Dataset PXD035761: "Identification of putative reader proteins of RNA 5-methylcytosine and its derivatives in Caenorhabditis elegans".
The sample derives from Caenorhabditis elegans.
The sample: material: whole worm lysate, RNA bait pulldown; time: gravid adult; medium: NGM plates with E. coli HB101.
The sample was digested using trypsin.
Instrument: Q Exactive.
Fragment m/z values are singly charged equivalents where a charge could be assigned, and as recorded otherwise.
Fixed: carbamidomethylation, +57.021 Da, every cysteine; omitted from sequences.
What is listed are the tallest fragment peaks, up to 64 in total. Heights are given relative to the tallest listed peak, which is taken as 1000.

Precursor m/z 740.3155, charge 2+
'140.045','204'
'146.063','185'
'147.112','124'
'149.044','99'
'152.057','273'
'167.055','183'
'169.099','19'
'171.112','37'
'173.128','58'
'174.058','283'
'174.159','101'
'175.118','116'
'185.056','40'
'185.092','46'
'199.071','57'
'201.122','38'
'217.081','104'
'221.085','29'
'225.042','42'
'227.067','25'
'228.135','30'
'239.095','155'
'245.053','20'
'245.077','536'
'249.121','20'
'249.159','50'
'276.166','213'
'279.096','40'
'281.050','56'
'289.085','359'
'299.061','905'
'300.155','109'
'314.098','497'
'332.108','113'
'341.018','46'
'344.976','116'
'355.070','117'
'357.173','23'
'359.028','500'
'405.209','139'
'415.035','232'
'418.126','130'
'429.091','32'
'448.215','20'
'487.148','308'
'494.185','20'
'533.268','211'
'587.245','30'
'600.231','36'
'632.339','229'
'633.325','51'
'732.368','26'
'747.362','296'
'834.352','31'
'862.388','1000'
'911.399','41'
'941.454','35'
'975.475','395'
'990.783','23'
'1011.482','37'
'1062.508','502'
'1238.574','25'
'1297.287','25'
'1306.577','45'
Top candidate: (ac)-MDESIDDVQETR
ID confidence: 99%
Runners-up: none
Molecular formula: C58H94N16O27S | Calculated monoisotopic mass: 1478.6195 Da | Precursor error: -2.1 ppm | Bond coverage: 11 of 11 | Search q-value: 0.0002 | From protein: RNA polymerase-associated protein CTR9 (ctr-9, Q03560) | Location: 1-12 | Observed mass: 1478.616 Da | Order taken from the database: none
Annotation:
146.063  a1
173.128  internal SI-CO
174.058  b1
175.118  y1
199.071  internal ES-H2O
201.122  internal SI
217.081  internal ES
227.067  internal DE-H2O
228.135  internal VQ
245.077  internal DE
276.166  y2
289.085  b2
314.098  internal DES-H2O
332.108  internal DES
357.173  internal VQE
405.209  y3
418.126  b3
487.148  b4-H2O
533.268  y4
600.231  b5-H2O
632.339  y5
747.362  y6
862.388  y7
975.475  y8
1062.508  y9
1306.577  y11